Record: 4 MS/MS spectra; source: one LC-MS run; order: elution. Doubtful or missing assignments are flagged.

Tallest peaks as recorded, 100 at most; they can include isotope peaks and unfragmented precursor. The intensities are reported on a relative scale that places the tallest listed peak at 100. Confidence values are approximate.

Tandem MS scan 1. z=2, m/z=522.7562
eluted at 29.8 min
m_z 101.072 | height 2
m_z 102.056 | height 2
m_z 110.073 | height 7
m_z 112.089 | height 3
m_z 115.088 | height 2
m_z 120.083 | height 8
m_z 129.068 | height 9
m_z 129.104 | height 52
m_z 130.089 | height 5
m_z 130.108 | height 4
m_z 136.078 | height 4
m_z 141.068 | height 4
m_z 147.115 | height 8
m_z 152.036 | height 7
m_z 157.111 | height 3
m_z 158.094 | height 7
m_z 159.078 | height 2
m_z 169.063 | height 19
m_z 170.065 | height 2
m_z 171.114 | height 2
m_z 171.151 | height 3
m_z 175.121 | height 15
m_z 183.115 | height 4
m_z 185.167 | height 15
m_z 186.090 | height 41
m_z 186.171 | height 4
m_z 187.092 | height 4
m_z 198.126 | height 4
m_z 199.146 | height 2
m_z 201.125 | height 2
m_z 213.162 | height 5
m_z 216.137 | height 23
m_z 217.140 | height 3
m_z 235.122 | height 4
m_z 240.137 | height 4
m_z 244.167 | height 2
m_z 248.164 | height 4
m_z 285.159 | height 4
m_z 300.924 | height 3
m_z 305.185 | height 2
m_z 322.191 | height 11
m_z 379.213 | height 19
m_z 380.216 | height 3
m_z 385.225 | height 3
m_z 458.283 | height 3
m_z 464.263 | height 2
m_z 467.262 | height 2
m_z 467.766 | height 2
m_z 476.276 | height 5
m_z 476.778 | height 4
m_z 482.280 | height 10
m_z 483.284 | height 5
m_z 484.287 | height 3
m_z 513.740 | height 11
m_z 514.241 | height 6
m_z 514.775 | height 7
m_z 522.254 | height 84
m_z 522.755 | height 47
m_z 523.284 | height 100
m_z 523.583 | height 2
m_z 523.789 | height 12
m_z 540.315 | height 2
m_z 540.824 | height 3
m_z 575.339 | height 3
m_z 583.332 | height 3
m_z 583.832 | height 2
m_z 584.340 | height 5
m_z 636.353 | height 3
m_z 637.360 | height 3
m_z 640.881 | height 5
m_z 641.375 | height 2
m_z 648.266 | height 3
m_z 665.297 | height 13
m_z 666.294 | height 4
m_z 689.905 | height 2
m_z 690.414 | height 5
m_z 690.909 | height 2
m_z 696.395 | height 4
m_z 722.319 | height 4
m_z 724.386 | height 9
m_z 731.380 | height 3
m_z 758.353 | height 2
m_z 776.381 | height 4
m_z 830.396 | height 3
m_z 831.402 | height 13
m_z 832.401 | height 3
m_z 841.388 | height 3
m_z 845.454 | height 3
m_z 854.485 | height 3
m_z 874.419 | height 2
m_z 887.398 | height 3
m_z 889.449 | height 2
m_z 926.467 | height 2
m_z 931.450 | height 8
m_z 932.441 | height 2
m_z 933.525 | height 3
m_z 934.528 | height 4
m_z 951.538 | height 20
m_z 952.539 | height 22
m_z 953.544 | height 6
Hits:
#1 RETYDGFR as its M+1 isotope, 95%
Mods: none | Matched intensity: 30% | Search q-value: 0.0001 | Observed mass: 1043.498 Da (M+1 peak)
Ion assignments: {"102.056": "immonium E", "112.089": "immonium R-NH3", "120.083": "immonium F", "136.078": "immonium Y", "157.111": "y1-H2O", "158.094": "y1-NH3", "175.121": "y1", "322.191": "y2", "379.213": "y3", "380.216": "y3+i", "513.740": "p-NH3²⁺", "514.241": "p-NH3²⁺+i", "522.254": "p²⁺", "522.755": "p²⁺+i", "648.266": "b5-NH3", "665.297": "b5", "666.294": "b5+i", "722.319": "b6", "758.353": "y6", "887.398": "y7"}

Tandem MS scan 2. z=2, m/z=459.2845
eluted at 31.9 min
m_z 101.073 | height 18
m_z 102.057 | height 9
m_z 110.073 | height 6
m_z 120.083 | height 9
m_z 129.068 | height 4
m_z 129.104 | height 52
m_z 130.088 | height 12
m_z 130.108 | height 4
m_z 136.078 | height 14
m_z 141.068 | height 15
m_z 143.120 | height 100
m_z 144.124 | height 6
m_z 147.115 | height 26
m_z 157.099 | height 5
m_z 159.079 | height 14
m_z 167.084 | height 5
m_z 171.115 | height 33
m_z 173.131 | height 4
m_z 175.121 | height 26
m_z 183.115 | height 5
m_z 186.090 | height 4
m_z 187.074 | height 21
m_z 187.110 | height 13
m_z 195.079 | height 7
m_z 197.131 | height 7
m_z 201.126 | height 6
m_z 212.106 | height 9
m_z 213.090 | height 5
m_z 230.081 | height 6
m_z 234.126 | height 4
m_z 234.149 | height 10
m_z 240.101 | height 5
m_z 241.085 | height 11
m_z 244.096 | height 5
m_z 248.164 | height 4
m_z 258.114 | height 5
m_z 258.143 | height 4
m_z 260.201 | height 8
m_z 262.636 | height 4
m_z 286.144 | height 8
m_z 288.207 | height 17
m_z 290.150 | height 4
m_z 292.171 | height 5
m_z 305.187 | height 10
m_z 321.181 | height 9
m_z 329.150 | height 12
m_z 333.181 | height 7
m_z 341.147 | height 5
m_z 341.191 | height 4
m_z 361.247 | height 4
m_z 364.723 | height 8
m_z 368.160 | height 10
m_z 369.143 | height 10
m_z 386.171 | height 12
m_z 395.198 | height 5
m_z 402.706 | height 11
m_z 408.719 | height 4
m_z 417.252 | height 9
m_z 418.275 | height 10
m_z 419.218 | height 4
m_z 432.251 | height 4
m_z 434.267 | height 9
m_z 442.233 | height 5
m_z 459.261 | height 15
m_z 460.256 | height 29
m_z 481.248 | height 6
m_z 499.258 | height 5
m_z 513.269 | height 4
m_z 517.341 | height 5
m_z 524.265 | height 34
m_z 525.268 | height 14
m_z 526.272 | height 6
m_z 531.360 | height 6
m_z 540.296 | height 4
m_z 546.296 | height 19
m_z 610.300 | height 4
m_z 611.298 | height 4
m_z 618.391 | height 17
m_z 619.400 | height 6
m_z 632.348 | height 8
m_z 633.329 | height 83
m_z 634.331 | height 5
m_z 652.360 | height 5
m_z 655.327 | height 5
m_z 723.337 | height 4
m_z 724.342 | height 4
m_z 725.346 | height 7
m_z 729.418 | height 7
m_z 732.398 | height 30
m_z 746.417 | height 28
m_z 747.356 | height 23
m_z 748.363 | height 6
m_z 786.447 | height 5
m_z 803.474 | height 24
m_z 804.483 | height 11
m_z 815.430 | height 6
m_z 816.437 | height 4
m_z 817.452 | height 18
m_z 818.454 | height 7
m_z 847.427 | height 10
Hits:
#1 LGQSATVIK as its M+1 isotope, 99%
Mods: none | Matched intensity: 29% | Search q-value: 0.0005 | Observed mass: 916.554 Da (M+1 peak)
Ion assignments: {"101.073": "immonium Q", "129.104": "y1-H2O", "130.088": "y1-NH3", "130.108": "y1-H2O+i", "143.120": "a2", "144.124": "a2+i", "147.115": "y1", "171.115": "b2", "260.201": "y2", "364.723": "y7-H2O²⁺", "531.360": "y5", "618.391": "y6", "619.400": "y6+i", "729.418": "y7-NH3", "786.447": "y8-NH3", "803.474": "y8", "804.483": "y8+i"}

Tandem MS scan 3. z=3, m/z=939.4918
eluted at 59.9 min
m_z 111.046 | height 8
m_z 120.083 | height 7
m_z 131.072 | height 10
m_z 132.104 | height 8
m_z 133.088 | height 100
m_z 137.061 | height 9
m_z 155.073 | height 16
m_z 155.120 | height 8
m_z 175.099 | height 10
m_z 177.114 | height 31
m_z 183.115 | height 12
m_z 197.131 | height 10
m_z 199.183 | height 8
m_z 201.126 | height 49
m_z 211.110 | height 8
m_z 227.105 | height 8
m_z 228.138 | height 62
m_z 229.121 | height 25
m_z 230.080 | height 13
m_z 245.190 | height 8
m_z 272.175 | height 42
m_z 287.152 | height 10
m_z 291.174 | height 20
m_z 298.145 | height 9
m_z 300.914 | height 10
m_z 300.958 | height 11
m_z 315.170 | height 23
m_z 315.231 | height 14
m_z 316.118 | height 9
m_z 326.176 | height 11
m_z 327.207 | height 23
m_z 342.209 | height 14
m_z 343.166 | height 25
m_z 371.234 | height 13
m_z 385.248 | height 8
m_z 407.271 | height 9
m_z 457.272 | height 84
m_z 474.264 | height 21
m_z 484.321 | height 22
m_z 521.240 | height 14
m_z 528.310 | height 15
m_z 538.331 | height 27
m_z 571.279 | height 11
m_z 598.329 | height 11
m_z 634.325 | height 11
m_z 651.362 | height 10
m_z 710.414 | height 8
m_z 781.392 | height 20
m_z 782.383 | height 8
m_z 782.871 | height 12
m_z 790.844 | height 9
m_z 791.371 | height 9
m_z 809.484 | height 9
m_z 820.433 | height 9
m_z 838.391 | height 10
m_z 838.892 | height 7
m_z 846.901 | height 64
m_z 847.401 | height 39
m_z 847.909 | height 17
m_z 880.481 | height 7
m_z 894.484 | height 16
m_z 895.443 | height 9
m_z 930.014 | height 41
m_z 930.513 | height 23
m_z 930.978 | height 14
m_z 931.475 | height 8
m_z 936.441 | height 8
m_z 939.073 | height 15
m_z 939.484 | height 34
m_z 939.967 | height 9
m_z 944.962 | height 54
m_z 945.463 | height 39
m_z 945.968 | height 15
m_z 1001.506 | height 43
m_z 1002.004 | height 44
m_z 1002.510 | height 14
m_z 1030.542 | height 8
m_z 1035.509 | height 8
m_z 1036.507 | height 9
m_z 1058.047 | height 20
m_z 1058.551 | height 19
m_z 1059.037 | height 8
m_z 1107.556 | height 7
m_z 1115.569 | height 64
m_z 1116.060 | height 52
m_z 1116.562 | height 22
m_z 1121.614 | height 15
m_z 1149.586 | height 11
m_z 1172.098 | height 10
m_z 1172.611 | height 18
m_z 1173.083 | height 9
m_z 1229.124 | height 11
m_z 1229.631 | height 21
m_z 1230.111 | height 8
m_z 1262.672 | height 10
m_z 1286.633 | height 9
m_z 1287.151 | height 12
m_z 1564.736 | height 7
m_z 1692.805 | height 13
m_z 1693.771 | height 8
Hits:
#1 LNVYGGTEHEHQAQQPVLLDINN(deam)LI, 55%
#2 LNVYGGTEHEHQAQQPVLLDIN(deam)NLI, 45%
The peaks do not settle the modification site.
Observed mass: 2815.454 Da
Ion assignments under the best match: {"132.104": "y1", "211.110": "b2-NH3", "228.138": "b2", "245.190": "y2", "327.207": "b3", "342.209": "y3-H2O", "343.166": "int DIN", "474.264": "y4", "538.331": "int PVLLD", "782.871": "b14²⁺", "838.391": "b15-NH3²⁺", "838.892": "b15-NH3²⁺+i", "846.901": "b15²⁺", "847.401": "b15²⁺+i", "847.909": "b15²⁺+2i", "944.962": "b17²⁺", "945.463": "b17²⁺+i", "945.968": "b17²⁺+2i", "1001.506": "b18²⁺", "1002.004": "b18²⁺+i", "1002.510": "b18²⁺+2i", "1058.047": "b19²⁺", "1058.551": "b19²⁺+i", "1115.569": "b20²⁺", "1172.098": "b21²⁺", "1229.124": "b22²⁺", "1229.631": "b22²⁺+i", "1286.633": "b23²⁺", "1564.736": "b14", "1692.805": "b15"}

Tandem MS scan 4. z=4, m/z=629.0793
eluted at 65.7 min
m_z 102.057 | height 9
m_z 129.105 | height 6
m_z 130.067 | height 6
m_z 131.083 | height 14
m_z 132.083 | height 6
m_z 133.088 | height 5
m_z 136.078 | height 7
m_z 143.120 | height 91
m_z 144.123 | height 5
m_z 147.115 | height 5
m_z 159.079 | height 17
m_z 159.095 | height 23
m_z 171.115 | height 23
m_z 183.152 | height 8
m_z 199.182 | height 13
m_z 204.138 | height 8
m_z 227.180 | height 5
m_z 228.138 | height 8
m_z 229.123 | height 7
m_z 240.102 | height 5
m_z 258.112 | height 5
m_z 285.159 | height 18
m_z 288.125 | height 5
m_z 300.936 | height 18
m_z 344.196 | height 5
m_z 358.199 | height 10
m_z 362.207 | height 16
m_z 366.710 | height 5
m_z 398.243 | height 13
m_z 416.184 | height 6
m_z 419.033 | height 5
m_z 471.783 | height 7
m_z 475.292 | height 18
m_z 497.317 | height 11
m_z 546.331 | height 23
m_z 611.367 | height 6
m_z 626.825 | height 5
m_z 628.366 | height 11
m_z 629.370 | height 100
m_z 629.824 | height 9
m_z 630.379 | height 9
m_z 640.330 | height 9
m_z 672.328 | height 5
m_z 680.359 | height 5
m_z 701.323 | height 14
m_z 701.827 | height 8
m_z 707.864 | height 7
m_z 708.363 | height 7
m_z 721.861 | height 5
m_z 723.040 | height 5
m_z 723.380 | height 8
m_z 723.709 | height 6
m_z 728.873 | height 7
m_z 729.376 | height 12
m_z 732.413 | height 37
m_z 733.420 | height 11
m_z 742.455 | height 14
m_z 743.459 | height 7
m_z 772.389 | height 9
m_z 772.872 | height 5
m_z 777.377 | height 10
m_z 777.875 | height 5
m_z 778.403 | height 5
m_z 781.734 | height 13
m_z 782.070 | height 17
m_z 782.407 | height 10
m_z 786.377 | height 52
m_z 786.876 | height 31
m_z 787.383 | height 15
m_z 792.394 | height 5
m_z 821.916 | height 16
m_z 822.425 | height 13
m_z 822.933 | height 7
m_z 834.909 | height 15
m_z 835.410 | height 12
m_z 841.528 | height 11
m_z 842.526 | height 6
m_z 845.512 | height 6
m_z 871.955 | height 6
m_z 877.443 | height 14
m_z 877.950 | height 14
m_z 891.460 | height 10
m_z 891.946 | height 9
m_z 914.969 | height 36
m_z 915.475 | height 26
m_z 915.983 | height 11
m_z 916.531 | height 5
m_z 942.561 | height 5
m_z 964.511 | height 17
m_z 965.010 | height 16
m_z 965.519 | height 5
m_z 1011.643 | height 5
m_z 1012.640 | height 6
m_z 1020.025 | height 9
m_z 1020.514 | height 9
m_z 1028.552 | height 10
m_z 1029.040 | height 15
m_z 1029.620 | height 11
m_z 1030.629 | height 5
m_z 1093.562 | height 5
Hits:
#1 GLSAEQVSVSVLAYEPIWAIGTGK and a calcium ion in place of two protons (+37.947 Da), position not fixed by the fragments, 90%
Observed mass: 2512.288 Da
Ion assignments: {"102.057": "immonium E", "129.105": "y1-H2O", "131.083": "int SA-CO", "136.078": "immonium Y", "143.120": "a2", "144.123": "a2+i", "147.115": "y1", "159.079": "int SA", "159.095": "immonium W", "171.115": "b2", "204.138": "y2", "228.138": "int QV", "240.102": "int EQ-H2O", "258.112": "int EQ", "288.125": "int SAE", "344.196": "y4-H2O", "358.199": "y7-NH3²⁺", "362.207": "y4", "366.710": "y7²⁺", "416.184": "int SAEQ", "471.783": "y9²⁺", "475.292": "y5", "546.331": "y6", "672.328": "y12²⁺", "728.873": "y13²⁺", "729.376": "y13²⁺+i", "732.413": "y7", "733.420": "y7+i", "772.389": "b8", "778.403": "y14²⁺", "821.916": "y15²⁺", "845.512": "y8", "914.969": "y17²⁺", "915.475": "y17²⁺+i", "915.983": "y17²⁺+2i", "942.561": "y9", "964.511": "y18²⁺", "965.010": "y18²⁺+i", "965.519": "y18²⁺+2i", "1020.025": "y19-NH3²⁺", "1028.552": "y19²⁺"}

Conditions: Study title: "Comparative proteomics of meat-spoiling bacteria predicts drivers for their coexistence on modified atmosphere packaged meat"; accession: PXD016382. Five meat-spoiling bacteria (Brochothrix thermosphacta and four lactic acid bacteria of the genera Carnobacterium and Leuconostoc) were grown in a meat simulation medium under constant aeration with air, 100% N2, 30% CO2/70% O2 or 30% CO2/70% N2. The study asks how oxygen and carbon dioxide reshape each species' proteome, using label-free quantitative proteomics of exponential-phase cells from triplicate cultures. The sample: material: bacterial cells; medium: meat simulation medium; time: exponential growth phase. Proteolysis: trypsin. MS2 spectra: HCD, acquired on Q Exactive HF-X.